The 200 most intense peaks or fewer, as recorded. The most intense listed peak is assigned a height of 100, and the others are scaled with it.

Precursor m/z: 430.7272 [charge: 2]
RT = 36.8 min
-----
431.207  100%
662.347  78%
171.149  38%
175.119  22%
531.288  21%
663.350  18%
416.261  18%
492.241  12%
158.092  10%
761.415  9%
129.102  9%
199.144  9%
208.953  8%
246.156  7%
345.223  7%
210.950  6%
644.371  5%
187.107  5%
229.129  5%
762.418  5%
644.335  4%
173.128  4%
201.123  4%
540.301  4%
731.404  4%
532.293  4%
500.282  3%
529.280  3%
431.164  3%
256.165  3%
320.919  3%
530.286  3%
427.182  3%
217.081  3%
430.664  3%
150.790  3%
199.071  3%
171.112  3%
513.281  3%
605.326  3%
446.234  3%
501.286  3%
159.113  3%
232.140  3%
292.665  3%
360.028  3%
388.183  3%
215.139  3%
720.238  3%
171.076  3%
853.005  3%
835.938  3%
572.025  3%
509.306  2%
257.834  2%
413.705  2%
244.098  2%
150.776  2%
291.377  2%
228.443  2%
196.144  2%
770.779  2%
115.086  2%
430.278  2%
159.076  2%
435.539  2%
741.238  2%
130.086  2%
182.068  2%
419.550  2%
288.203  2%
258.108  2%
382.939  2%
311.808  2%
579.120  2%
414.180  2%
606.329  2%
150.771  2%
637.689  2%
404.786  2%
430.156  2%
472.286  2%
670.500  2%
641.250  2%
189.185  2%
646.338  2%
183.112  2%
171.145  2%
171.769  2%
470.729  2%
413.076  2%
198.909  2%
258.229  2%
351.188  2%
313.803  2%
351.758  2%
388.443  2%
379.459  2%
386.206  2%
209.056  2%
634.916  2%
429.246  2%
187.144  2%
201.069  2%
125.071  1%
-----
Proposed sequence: ESLDAVAR (confident, 99%)
Modifications: none
Elemental formula: C35H61N11O14
Calculated mass: 859.4399 Da
Precursor error: -0.1 ppm
Explained intensity: 19%
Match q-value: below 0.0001
Protein: Rubisco LSMT substrate-binding domain-containing protein (CHLRE_16g661350v5, A0A2K3CTJ0)
Order not fixed by the main ion series: none
Interpreted peaks:
ion	m/z
y1	175.119
y5	531.288
y4	416.261
y1-NH3	158.092
y2	246.156
y3	345.223
y6	644.371
y2-NH3	229.129
y7	731.404
y5 isotope	532.293
b4-H2O	427.182
b2	217.081
b2-H2O	199.071
y5-H2O	513.281

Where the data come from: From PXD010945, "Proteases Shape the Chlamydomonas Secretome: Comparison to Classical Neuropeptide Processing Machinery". Material from Chlamydomonas reinhardtii was analysed. Proteins were subjected to digestion with trypsin. The instrument used was Orbitrap Fusion.